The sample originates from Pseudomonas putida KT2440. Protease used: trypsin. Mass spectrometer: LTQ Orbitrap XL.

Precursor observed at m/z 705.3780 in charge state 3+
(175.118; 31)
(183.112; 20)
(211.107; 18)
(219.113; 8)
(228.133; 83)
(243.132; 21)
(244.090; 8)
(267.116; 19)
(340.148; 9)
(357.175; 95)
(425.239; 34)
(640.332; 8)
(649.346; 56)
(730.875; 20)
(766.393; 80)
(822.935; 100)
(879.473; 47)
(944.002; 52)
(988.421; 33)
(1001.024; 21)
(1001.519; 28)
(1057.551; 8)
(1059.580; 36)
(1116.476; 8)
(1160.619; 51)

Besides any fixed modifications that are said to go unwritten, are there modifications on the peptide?
No modifications to list.

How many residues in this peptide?
18 residues long.

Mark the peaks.
175.118 = y(1) | 1059.580 = y(9) | 1160.619 = y(10) | 649.346 = y(11)++ | 730.875 = y(12)++ | 766.393 = y(13)++ | 822.935 = y(14)++ | 879.473 = y(15)++ | 944.002 = y(16)++ | 1001.024 = y(17)++ | 228.133 = b(2) | 357.175 = b(3) | 640.332 = y(11)-H2O++ | 211.107 = b(2)-NH3 | 340.148 = b(3)-NH3 | 243.132 = internal EL | 244.090 = internal NE | 1001.519 = y(17)++ isotope

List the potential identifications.
1. LNELLAYHTGQDLETIKR, probability 99%

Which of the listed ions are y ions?
y1, y9, y10, y11, y12, y13, y14, y15, y16 and y17.

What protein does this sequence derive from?
ATP-dependent Clp protease proteolytic subunit (clpP, Q88KJ0), residues 166 to 183.

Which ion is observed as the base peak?
The m/z 822.935 peak is y(14)++, meaning the last 14 residues (LAYHTGQDLETIKR), charge 2+.

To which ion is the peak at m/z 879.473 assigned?
The peak at m/z 879.473 is y(15)++: the last 15 residues (LLAYHTGQDLETIKR), charge 2+.